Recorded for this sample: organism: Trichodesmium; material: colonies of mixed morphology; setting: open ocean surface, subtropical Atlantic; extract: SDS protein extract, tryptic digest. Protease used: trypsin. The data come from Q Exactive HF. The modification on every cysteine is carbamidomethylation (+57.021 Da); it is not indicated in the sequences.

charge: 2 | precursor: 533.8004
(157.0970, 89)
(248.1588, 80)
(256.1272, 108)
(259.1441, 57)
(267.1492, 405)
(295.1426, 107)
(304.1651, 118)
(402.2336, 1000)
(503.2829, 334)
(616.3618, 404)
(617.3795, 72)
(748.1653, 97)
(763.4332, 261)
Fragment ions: 248.1588 = y2; 402.2336 = y4; 503.2829 = y5; 616.3618 = y6; 763.4332 = y7; 157.0970 = b2; 304.1651 = b3; 256.1272 = int TPG; 267.1492 = int FF-CO; 295.1426 = int FF
Peptide: GVFFITPGTK [99%]
Error: +0.3 ppm
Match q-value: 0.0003
Precursor neutral mass: 1065.586 Da